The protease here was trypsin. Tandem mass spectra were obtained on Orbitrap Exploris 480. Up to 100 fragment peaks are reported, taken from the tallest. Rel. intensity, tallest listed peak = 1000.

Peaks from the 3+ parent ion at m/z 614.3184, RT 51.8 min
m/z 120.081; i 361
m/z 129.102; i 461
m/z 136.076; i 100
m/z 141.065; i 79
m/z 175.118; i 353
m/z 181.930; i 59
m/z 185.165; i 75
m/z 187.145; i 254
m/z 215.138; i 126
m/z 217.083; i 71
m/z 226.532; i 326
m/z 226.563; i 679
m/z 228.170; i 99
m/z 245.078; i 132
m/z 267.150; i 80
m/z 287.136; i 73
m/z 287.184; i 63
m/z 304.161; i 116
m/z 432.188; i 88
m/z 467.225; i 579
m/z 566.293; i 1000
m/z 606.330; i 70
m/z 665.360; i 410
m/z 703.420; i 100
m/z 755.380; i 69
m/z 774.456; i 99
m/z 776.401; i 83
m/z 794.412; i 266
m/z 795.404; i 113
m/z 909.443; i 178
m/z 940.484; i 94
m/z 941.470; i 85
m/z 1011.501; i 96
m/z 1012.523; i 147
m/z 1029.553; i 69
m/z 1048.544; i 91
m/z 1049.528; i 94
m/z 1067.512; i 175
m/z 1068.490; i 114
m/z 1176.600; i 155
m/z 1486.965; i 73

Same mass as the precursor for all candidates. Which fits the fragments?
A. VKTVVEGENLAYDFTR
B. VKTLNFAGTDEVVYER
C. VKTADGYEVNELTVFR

Candidate B. Matched fragment ions of the b and y series: 2 for A, 12 for B and 2 for C.

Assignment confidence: 98%
Identified fragments: y4 = 566.293; y3 = 467.225; y5 = 665.360; immonium F = 120.081; y1 = 175.118; y6 = 794.412; int. TL-CO = 187.145; y7 = 909.443; y9 = 1067.512; b11 = 1176.600; int. DE = 245.078; int. TL = 215.138; y2 = 304.161; b6 = 703.420; immonium Y = 136.076; b7 = 774.456; b2 = 228.170; y6-H2O = 776.401; y2-NH3 = 287.136; int. TD = 217.083; b10-H2O = 1029.553